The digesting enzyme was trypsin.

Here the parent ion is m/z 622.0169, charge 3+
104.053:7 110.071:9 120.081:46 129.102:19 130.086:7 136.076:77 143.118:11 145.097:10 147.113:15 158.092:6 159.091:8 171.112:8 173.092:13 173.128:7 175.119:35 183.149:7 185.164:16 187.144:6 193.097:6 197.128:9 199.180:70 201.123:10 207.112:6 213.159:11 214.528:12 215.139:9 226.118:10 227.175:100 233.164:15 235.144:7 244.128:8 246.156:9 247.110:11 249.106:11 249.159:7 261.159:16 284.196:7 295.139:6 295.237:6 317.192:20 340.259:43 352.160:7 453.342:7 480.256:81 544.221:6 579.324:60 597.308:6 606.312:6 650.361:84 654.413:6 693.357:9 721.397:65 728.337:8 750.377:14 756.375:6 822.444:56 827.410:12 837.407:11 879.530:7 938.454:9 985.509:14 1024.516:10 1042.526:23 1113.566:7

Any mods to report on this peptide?
None.

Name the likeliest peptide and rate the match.
LLILGSGPAGYTAAVYAAR, probability 99%

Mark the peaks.
b2 at 227.175 | y6 at 650.361 | y4 at 480.256 | immonium Y at 136.076 | a2 at 199.180 | y7 at 721.397 | y5 at 579.324 | y8 at 822.444 | b3 at 340.259 | y1 at 175.119 | y10 at 1042.526 | y3 at 317.192 | y9 at 985.509 | int. TA at 173.092 | int. LG-CO at 143.118 | y10-H2O at 1024.516 | int. GPA at 226.118 | int. TA-CO at 145.097 | y2 at 246.156 | int. TAA at 244.128 | int. LG at 171.112 | b10 at 879.530 | b4 at 453.342 | y11 at 1113.566 | int. ILG at 284.196 | y1-NH3 at 158.092 | b7 at 654.413

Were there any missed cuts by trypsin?
None.